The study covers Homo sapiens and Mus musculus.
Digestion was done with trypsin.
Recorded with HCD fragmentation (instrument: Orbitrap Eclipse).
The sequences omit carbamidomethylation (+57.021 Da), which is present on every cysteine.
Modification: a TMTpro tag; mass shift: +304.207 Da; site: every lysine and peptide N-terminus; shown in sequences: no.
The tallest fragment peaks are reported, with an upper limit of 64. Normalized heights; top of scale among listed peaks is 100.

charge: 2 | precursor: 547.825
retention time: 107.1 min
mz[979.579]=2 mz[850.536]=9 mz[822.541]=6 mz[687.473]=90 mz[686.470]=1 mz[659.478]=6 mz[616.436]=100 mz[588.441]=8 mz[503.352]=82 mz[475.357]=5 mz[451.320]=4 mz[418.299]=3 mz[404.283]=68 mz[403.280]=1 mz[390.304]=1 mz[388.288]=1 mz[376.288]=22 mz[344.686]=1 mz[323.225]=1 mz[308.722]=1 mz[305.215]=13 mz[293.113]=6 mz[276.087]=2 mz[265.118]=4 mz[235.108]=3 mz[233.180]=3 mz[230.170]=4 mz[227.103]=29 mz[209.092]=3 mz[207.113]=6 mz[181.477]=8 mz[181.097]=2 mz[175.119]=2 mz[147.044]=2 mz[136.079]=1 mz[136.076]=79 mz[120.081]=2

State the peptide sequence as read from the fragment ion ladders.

Precursor m/z = 547.825, charge = 2+, neutral mass = 1093.635 Da.

b-ion series, N-terminus onward, starting at 1.007 (a proton):
b1 404.283: +403.276 = V with the terminal +304.21
b2 503.352: +99.069 = V
b3 616.436: +113.084 = L/I
b4 687.473: +71.037 = A
b5 850.536: +163.063 = Y
b6 979.579: +129.043 = E
Step from the last b ion to MH+ less water: 97.05 = P

Peptide matched to the spectrum: VVLAYEP, computed mass 1093.634 Da. The ladders do not distinguish L from I.

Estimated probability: 98%
Labelled peaks: b1 +V 404.28, b2 +V 503.35, b3 +L 616.44, b4 +A 687.47, b5 +Y 850.54, b6 +E 979.58, y2-H2O 227.10, a1 376.29, a2 475.36, a3 588.44, a4 659.48, a5 822.54, internal-AY-CO 207.11, internal-AY 235.11, internal-YE-CO 265.12, internal-YE 293.11, Y immonium 136.08, whole tag 305.22